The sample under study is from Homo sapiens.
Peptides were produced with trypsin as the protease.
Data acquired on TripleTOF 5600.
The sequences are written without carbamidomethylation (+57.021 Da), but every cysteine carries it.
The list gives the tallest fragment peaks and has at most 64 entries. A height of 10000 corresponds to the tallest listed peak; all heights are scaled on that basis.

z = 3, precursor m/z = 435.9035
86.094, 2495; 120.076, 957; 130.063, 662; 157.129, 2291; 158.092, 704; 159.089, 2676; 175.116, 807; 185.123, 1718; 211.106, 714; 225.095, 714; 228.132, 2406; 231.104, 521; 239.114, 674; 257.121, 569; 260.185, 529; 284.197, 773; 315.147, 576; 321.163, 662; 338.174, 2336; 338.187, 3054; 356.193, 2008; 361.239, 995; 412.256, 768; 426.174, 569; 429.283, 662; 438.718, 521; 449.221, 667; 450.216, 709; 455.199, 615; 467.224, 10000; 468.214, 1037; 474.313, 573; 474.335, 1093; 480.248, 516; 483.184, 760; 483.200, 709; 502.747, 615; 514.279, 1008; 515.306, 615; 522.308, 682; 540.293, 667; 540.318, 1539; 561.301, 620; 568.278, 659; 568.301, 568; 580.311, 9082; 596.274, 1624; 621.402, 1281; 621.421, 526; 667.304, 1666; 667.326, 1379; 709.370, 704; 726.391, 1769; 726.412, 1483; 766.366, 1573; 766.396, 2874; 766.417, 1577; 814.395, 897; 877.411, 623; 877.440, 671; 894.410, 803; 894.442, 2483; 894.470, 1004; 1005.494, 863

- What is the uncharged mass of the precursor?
  1304.689 Da, which is the difference m/z − 1.00728 multiplied by 3.

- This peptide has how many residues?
  Residues: 10.

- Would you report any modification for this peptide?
  No modification to report.

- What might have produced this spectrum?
  #1 AIVQQWLEYR | 99%

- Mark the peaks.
  imm L/I: 86.09
y1-17: 158.09
imm W: 159.09
y1: 175.12
int. VQ: 228.13
b3: 284.20
int. QW: 315.15
y2: 338.19
int. VQQ: 356.19
b4: 412.26
y6-18^2: 438.72
y3-18: 449.22
y3: 467.22
y7-18^2: 502.75
b5-18: 522.31
b5: 540.32
y8^2: 561.30
y4: 580.31
b6-17: 709.37
b6: 726.39
y5: 766.40
y6-17: 877.41
y6: 894.44
y7-17: 1005.49

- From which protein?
  Eukaryotic translation elongation factor 1 epsilon-1 (EEF1E1, O43324), residues 69 to 78.